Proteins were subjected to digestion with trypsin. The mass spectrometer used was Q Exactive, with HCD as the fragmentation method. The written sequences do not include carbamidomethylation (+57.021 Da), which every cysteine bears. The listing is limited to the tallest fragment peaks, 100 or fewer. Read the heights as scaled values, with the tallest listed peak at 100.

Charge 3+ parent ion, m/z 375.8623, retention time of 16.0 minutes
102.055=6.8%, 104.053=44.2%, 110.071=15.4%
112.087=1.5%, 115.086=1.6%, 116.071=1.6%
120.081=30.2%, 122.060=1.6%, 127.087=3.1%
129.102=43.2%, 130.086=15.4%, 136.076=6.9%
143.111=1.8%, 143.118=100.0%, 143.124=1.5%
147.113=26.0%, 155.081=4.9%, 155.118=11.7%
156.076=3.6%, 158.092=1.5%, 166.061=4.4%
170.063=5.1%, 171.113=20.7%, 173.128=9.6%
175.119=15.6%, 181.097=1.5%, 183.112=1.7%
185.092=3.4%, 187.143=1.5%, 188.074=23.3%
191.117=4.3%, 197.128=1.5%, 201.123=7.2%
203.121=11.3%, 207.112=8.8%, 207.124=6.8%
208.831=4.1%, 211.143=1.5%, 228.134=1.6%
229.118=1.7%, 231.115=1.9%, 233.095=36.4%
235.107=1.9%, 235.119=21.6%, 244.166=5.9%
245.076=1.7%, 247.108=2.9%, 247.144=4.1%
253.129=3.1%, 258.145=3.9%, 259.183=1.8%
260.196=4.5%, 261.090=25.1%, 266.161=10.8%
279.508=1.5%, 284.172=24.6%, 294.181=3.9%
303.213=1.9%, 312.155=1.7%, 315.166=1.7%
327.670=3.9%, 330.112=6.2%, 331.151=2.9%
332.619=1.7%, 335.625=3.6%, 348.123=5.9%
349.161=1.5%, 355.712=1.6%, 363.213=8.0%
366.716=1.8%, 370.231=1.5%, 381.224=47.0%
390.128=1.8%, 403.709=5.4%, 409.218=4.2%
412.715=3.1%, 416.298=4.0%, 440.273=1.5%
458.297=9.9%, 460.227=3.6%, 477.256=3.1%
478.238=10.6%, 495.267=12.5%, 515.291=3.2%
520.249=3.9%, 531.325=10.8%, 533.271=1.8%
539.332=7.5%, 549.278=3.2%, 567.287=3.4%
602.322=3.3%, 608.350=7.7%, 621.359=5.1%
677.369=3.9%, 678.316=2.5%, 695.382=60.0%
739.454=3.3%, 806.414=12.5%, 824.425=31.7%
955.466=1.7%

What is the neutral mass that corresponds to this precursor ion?
1124.565 Da, calculated as (m/z − 1.00728) × 3.

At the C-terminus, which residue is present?
It is lysine (K).

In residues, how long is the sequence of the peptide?
10 amino acid residues.

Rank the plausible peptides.
AVMESINPHK, probability 0.99

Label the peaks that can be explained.
147.113 -> y1 | 284.172 -> y2 | 381.224 -> y3 | 191.117 -> y3 2+ | 495.267 -> y4 | 608.350 -> y5 | 695.382 -> y6 | 824.425 -> y7 | 412.715 -> y7 2+ | 955.466 -> y8 | 478.238 -> y8 2+ | 171.113 -> b2 | 129.102 -> y1-H2O | 130.086 -> y1-NH3 | 266.161 -> y2-H2O | 363.213 -> y3-H2O | 477.256 -> y4-H2O | 677.369 -> y6-H2O | 806.414 -> y7-H2O | 403.709 -> y7-H2O 2+ | 143.118 -> a2 | 173.128 -> internal SI-CO | 183.112 -> internal SI-H2O | 201.123 -> internal SI | 203.121 -> internal VM-CO | 207.124 -> internal PH-CO | 228.134 -> internal IN | 231.115 -> internal VM | 233.095 -> internal ME-CO | 235.119 -> internal PH | 261.090 -> internal ME | 315.166 -> internal SIN | 330.112 -> internal MES-H2O | 348.123 -> internal MES | 349.161 -> internal NPH | 102.055 -> imm E | 104.053 -> imm M | 110.071 -> imm H

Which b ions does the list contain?
b2.

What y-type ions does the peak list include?
y1, y2, y3, y4, y5, y6, y7 and y8.

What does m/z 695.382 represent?
m/z 695.382 = y6; the last 6 residues (SINPHK), charge 1+.